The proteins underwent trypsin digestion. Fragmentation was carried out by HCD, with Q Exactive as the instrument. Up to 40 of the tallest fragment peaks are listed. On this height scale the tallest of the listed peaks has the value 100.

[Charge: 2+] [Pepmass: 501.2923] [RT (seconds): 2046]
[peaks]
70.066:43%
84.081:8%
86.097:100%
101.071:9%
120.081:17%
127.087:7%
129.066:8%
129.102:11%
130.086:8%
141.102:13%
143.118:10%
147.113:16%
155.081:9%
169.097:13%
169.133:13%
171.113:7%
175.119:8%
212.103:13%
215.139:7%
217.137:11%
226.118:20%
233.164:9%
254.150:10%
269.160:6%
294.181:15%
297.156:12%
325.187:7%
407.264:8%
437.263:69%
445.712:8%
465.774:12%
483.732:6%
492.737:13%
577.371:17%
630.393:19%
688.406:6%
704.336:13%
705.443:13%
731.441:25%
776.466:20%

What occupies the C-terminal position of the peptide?
That is lysine (K).

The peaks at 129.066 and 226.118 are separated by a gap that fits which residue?
The difference is 97.052, which corresponds to proline (P), residue mass 97.053.

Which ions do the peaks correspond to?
{"y1+": 147.11, "y2+": 294.18, "y3+": 407.26, "y5+": 577.37, "y7+": 776.47, "y8++": 437.26, "y9++": 465.77, "b2+": 129.07, "b3+": 226.12, "b4+": 297.16, "y1-H2O+": 129.10, "y1-NH3+": 130.09, "y6-NH3+": 688.41, "a2+": 101.07, "a4+": 269.16, "int GP-CO": 127.09, "int PA-CO": 141.10, "int GI-CO": 143.12, "int GP": 155.08, "int PA": 169.10, "int GI": 171.11, "P immonium": 70.07, "K-NH3 immonium": 84.08, "L/I immonium": 86.10, "F immonium": 120.08}

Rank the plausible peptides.
AGPAQGILFK, 0.99

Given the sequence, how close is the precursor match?
Since the calculated m/z is 501.2926, the error works out to -0.5 ppm.

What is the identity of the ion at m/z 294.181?
That peak, m/z 294.181, is y2+: the last 2 residues (FK), charge 1+.

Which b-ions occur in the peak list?
b2, b3 and b4.